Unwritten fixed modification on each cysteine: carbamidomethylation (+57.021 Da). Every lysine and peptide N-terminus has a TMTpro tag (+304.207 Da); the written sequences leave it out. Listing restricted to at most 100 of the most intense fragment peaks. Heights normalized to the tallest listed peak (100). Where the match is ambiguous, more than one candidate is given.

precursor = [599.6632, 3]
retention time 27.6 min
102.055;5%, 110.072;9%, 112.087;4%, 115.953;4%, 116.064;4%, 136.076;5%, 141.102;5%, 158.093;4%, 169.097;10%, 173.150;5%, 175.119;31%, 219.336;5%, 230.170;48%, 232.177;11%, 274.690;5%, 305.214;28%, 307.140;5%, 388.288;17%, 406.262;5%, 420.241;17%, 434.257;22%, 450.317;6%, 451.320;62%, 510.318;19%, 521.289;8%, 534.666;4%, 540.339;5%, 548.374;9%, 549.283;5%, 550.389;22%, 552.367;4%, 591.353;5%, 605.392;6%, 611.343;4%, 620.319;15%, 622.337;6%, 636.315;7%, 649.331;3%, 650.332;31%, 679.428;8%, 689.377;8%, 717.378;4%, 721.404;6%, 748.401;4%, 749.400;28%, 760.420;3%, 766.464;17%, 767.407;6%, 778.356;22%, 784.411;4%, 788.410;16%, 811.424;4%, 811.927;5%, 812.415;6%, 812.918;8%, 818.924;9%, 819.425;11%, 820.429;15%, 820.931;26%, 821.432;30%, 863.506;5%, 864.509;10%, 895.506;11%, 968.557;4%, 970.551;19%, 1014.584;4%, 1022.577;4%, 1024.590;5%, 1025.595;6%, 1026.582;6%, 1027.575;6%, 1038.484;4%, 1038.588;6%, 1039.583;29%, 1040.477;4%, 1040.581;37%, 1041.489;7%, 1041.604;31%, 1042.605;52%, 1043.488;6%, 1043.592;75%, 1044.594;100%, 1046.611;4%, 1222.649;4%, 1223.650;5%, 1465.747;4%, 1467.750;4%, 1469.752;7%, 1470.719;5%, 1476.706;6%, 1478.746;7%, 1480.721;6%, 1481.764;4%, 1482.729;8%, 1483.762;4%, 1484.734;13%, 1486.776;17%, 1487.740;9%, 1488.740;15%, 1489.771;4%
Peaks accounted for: y1 +R at 175.119; y6++ at 510.318; y9++ +END at 689.377; b1 +D at 420.241; b2 +E at 549.283; b4 +ND at 778.356; b9++ at 811.927; y1-NH3 at 158.093; a2 at 521.289; immonium E at 102.055; immonium R-NH3 at 112.087; cleaved tag at 305.214
Peptide call: DENDANKLNR, 0.90
Modifications: only the fixed ones
Calculated mass: 1795.9674 Da
Mass error: +0.2 ppm
Share of listed intensity explained: 12%
Backbone bonds with an ion: 4 of 9
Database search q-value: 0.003
Residues the ladder does not order: N3-D4, A5-N9

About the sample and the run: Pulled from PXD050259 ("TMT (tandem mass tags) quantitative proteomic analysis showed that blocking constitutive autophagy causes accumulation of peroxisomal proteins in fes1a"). The material is from Arabidopsis thaliana. Experimental condition: material: seedlings; medium: MS solid medium. Protein digestion was performed with trypsin. Instrument: Q Exactive HF (fragmentation by HCD).